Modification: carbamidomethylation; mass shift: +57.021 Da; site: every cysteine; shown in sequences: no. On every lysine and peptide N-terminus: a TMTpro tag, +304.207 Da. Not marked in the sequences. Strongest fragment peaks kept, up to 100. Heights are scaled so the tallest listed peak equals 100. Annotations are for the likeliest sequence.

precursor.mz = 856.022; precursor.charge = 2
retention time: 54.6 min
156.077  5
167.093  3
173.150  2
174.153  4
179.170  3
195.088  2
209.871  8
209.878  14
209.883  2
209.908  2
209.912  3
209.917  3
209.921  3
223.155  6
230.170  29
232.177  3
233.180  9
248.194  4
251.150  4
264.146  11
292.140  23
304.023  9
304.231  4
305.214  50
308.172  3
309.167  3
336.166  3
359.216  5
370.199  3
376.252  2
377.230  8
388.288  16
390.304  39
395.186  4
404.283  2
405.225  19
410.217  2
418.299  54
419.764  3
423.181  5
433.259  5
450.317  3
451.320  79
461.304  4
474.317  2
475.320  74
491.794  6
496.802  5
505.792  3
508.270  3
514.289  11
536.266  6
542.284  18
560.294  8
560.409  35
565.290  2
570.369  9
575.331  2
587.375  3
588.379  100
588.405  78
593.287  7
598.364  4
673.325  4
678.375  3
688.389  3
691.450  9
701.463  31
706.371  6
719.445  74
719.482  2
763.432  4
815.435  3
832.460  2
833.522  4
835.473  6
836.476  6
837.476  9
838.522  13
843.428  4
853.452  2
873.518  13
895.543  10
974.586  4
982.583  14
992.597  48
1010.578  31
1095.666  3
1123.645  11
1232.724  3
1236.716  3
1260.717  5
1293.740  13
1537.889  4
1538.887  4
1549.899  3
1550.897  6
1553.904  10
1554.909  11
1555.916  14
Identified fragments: 451.320 = y1 +K, 588.379 = y2 +H, 701.463 = y3 +I, 838.522 = y4 +H, 895.543 = y5 +G, 992.597 = y6 +P, 496.802 = y6++, 1236.716 = y8 +IM, 1293.740 = y9 +G, 418.299 = b1 +I, 475.320 = b2 +G, 588.405 = b3 +I, 719.445 = b4 +M, 873.518 = b6 +PG, 1010.578 = b7 +H, 505.792 = b7++, 1260.717 = b9 +IH, 570.369 = y2-H2O, 390.304 = a1, 560.409 = a3, 691.450 = a4, 982.583 = a7, 1232.724 = a9, 167.093 = int. GH-CO, 195.088 = int. GH, 223.155 = int. HI-CO, 251.150 = int. HI, 292.140 = int. PGH, 308.172 = int. GHI, 405.225 = int. PGHI, 423.181 = int. MPGH, 542.284 = int. PGHIH, 305.214 = intact tag
Peptide call: IGIMPGHIHK
Confidence in the match: confident
Modifications: only the fixed ones; Calculated monoisotopic mass: 1710.0260 Da; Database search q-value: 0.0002; Source protein: Succinate--CoA ligase [ADP/GDP-forming] subunit alpha, mitochondrial (Suclg1, P13086); Protein's organism: Rattus norvegicus; Observed mass: 1710.029 Da; Stretches of unproven order: none

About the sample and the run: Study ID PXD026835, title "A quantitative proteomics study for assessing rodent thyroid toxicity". Species sampled: Rattus norvegicus. Proteins were cut into peptides with trypsin. Spectra were recorded on Q Exactive HF using HCD fragmentation.